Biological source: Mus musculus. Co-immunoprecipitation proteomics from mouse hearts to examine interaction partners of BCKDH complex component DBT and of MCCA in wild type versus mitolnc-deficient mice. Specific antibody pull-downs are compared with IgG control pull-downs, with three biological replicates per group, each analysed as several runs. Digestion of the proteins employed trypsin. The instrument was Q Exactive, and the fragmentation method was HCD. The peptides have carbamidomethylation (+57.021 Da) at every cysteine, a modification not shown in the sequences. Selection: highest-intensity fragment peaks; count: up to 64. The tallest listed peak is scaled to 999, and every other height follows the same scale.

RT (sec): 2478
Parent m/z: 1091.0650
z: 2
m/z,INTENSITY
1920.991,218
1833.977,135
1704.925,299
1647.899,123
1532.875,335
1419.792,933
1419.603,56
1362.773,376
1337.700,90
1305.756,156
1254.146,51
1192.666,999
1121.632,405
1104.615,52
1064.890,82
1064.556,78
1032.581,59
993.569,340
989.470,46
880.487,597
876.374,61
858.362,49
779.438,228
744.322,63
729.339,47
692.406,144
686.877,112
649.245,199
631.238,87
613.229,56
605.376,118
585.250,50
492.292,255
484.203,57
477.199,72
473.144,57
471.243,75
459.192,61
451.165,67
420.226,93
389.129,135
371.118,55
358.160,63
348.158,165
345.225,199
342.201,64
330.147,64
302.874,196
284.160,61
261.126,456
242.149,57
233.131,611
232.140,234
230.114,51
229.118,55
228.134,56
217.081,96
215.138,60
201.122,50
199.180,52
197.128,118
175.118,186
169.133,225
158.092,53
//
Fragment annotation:
m/z 158.09: y1-NH3
m/z 175.12: y1
m/z 197.13: b2-CH4SO
m/z 201.12: internal IS
m/z 215.14: internal IT
m/z 217.08: internal SE
m/z 228.13: internal IGG
m/z 229.12: internal DI
m/z 232.14: y2
m/z 233.13: a2
m/z 242.15: internal QI
m/z 261.13: b2
m/z 284.16: b3-CH4SO
m/z 330.15: b3-H2O
m/z 345.23: y3
m/z 348.16: b3
m/z 389.13: internal SEGD
m/z 459.19: b4-H2O
m/z 477.20: b4
m/z 492.29: y4
m/z 585.25: b6-CH4SO
m/z 605.38: y5
m/z 631.24: b6-H2O
m/z 649.25: b6
m/z 692.41: y6
m/z 744.32: b7-H2O
m/z 779.44: y7
m/z 858.36: b9-H2O
m/z 876.37: b9
m/z 880.49: y8
m/z 993.57: y9
m/z 1121.63: y10
m/z 1192.67: y11
m/z 1305.76: y12
m/z 1362.77: y13
m/z 1419.79: y14
m/z 1532.88: y15
m/z 1647.90: y16
m/z 1704.93: y17
m/z 1833.98: y18
m/z 1920.99: y19
Sequence: M(+15.99)ISEGDIGGIAQITSSLFLGR
Reliability: 99%
PTMs: oxidation on M1 | Precursor error: +0.3 ppm | Bond coverage: 19 of 20 | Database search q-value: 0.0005 | Protein match: Dual specificity protein phosphatase 14 (Dusp14, Q9JLY7) | Location: 18-38 | Species: Mus musculus